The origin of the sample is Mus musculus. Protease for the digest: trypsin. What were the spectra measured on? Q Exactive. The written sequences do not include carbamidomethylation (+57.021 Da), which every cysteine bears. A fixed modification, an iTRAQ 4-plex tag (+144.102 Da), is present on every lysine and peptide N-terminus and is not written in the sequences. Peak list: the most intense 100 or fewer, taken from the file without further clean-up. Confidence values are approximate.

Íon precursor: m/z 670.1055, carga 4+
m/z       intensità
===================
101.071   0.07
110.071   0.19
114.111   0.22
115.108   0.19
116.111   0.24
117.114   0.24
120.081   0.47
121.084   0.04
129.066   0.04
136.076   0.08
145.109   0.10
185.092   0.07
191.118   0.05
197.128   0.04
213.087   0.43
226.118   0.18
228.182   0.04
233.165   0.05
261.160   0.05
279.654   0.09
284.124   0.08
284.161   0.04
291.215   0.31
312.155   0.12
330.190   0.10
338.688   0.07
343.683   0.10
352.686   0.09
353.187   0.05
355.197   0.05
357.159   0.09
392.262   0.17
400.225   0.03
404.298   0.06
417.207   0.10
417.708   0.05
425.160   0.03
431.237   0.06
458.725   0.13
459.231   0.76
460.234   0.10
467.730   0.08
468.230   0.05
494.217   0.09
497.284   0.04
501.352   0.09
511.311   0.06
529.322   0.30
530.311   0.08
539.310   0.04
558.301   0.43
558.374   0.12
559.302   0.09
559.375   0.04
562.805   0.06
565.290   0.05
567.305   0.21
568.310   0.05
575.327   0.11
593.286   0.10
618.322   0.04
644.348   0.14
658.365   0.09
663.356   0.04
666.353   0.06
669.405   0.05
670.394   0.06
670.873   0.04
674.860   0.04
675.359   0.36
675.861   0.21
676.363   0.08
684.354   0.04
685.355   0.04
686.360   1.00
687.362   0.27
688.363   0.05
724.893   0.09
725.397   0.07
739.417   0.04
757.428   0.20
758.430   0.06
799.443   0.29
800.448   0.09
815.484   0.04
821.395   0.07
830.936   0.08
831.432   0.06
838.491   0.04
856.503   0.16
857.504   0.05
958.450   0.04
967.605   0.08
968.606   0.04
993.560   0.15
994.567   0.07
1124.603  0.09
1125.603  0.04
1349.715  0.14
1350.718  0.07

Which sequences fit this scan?
GGAEVQIFAPDVPQMHVIDHTK [0.99]

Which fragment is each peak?
101.07 = immonium Q, 110.07 = immonium H, 114.11 = reporter ion, 115.11 = reporter ion, 116.11 = reporter ion, 117.11 = reporter ion, 120.08 = immonium F, 121.08 = immonium F 13C, 129.07 = GA internal, 145.11 = tag ion, 185.09 = PD-CO internal, 197.13 = VP internal, 213.09 = PD internal, 226.12 = PQ internal, 233.17 = IF-CO internal, 261.16 = IF internal, 284.12 = APD internal, 291.22 = y1, 312.16 = PDV internal, 330.19 = b3, 357.16 = PQM internal, 392.26 = y2, 431.24 = a4, 459.23 = b4, 460.23 = b4 13C, 494.22 = PQMH internal, 497.28 = y7++, 511.31 = y3-H2O, 529.32 = y3, 558.30 = b5, 559.30 = b5 13C, 562.81 = y8++, 593.29 = PQMHV internal, 618.32 = y9-NH3++, 644.35 = y4, 658.37 = a6, 666.35 = y10-H2O++, 675.36 = y10++, 675.86 = y10++ 13C, 676.36 = y10++ 13C2, 686.36 = b6, 687.36 = b6 13C, 688.36 = b6 13C2, 724.89 = y11++, 725.40 = y11++ 13C, 739.42 = y5-H2O, 757.43 = y5, 758.43 = y5 13C, 799.44 = b7, 800.45 = b7 13C, 830.94 = y13++, 831.43 = y13++ 13C, 838.49 = y6-H2O, 856.50 = y6, 857.50 = y6 13C, 993.56 = y7, 994.57 = y7 13C, 1124.60 = y8, 1125.60 = y8 13C, 1349.72 = y10, 1350.72 = y10 13C

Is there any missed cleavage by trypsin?
No.